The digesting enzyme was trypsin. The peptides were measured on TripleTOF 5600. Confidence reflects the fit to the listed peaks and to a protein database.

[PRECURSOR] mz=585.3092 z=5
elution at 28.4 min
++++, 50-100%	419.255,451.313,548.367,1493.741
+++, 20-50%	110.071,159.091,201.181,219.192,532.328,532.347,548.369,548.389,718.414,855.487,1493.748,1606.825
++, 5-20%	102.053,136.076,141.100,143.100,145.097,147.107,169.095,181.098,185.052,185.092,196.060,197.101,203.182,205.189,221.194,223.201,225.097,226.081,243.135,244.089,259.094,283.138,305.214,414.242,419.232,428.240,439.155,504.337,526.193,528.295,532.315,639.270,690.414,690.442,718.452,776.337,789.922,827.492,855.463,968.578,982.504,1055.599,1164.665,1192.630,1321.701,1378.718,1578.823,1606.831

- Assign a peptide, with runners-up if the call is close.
  (itraq8)-NLWHLSHEGDILEDPANEPK(itraq8) [secure]

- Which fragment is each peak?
  110.07,Imm-H
159.09,Imm-W
169.10,internal-PA
225.10,internal-SH
243.14,internal-LE
283.14,internal-PAN
305.21,whole tag
419.23,b4-H2O^2+
419.26,b1
428.24,b4^2+
439.16,internal-HEGD
451.31,y1
504.34,a2
528.30,b6^2+
532.35,b2
548.37,y2
690.41,a3
718.41,b3
855.49,b4
968.58,b5
982.50,b14^2+
1055.60,b6
1192.63,b7
1321.70,b8
1378.72,b9
1493.74,b10
1578.82,a11
1606.83,b11

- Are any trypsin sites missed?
  Missed sites: 0.

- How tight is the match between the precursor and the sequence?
  The expected m/z is 585.3099, making the error -1.3 ppm.

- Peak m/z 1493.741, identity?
  The ion b10 accounts for m/z 1493.741: the first 10 residues (NLWHLSHEGD), charge 1+.

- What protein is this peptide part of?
  argininosuccinate synthase (Ahy_B04g071220, A0A444ZK96), residues 266 to 285; number of other genes with the same peptide: 1.